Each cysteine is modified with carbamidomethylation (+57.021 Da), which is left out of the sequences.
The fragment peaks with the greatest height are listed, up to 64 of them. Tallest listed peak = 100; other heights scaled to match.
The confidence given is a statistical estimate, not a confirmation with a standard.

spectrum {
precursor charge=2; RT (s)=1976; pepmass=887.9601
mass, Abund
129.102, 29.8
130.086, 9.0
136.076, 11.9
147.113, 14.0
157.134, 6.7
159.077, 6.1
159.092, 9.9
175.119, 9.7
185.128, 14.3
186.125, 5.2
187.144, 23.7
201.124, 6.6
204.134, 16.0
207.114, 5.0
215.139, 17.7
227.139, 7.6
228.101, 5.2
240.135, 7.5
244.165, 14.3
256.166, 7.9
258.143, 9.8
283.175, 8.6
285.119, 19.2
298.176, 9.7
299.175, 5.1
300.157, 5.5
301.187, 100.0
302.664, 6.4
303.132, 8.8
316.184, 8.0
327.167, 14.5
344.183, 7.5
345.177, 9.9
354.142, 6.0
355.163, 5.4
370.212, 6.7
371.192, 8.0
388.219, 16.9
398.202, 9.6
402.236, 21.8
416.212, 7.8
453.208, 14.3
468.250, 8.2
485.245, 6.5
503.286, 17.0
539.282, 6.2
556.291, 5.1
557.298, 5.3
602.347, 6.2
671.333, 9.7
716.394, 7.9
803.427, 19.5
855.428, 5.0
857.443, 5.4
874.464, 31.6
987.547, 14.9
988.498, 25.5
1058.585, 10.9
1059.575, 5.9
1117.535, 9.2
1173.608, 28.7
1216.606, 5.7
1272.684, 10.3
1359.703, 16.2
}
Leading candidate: ASSGLSVDALASNVTTPGK
Probability correct: 99%
Alternative assignments: none close
Calculated monoisotopic mass: 1773.9109 Da; Error: -2.9 ppm; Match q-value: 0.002; Protein's organism: Echinococcus multilocularis; Specificity: one end was not made by the enzyme; Order not shown by the fragments: A1-S2, S3-G4
Assignments: 129.102 (y1-H2O) | 130.086 (y1-NH3) | 147.113 (y1) | 157.134 (int. AL-CO) | 159.077 (b2) | 185.128 (int. AL) | 186.125 (y2-H2O) | 201.124 (int. LS) | 204.134 (y2) | 228.101 (b3-H2O) | 240.135 (int. SGL-H2O) | 256.166 (int. ALA) | 258.143 (int. SGL) | 283.175 (y3-H2O) | 285.119 (b4-H2O) | 300.157 (int. DAL) | 301.187 (y3) | 303.132 (b4) | 345.177 (int. SSGL) | 371.192 (int. DALA) | 388.219 (a5) | 398.202 (b5-H2O) | 402.236 (y4) | 416.212 (b5) | 503.286 (y5) | 602.347 (y6) | 716.394 (y7) | 803.427 (y8) | 857.443 (y9-NH3) | 874.464 (y9) | 987.547 (y10) | 1058.585 (y11) | 1173.608 (y12) | 1272.684 (y13) | 1359.703 (y14)

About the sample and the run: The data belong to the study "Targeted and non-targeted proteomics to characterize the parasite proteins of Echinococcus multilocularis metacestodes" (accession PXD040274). Sample from Echinococcus multilocularis. Experimental condition: material: metacestode vesicle tissue; method: nanoLC C18, Q Exactive, data-dependent label-free. The sample was digested using trypsin. Fragmented by HCD.